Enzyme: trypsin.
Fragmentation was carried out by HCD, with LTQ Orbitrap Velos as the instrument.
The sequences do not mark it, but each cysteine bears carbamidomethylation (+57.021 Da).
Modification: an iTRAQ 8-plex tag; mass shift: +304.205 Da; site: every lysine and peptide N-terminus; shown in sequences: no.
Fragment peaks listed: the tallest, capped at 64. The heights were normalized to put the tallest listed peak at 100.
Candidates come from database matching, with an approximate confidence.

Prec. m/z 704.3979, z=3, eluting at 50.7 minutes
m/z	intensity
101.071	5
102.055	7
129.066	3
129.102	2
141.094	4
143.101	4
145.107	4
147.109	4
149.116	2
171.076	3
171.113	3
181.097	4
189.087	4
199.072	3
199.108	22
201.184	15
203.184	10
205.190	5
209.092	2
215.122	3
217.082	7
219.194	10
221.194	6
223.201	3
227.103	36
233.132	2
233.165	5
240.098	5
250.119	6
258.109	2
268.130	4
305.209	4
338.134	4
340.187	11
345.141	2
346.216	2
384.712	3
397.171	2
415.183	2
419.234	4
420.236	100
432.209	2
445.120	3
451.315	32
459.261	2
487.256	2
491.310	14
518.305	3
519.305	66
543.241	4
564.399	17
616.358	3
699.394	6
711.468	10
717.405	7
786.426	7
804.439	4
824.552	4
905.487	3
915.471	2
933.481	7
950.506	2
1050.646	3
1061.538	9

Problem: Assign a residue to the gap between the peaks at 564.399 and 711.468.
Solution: The interval measures 147.069 and matches phenylalanine (F), residue mass 147.068.

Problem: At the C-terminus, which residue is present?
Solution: Lysine (K).

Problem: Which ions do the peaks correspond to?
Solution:
ion	m/z
y1	451.32
y2	564.40
y3	711.47
y4	824.55
y6	1050.65
b1	420.24
b2	519.31
b3	616.36
b4	717.41
b5	804.44
b6	933.48
b7	1061.54
b4-H2O	699.39
b5-H2O	786.43
b6-H2O	915.47
a2	491.31
a6	905.49
internal TS-H2O	171.08
internal PT-CO	171.11
internal PT-H2O	181.10
internal TS	189.09
internal SE-H2O	199.07
internal PT	199.11
internal PE-H2O	209.09
internal SE	217.08
internal PE	227.10
internal EQ-H2O	240.10
internal EQ	258.11
internal PEL	340.19
internal SEQ	345.14
internal PTSE	415.18
internal PELF	487.26
internal PTSEQ	543.24
immonium Q	101.07
immonium E	102.06
whole tag	305.21

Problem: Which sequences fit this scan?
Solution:
#1 DVPTSEQPELFLK (very high)

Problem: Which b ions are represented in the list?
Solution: b1, b2, b3, b4, b5, b6 and b7.

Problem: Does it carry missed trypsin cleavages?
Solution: Zero.

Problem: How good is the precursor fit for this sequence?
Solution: The m/z calculates to 704.3997, so the error is -2.5 ppm.

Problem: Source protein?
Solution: Serine/threonine-protein phosphatase 2A 56 kDa regulatory subunit (Ppp2r5e, A0ABK0LBC2, Rattus norvegicus), residues 53 to 65.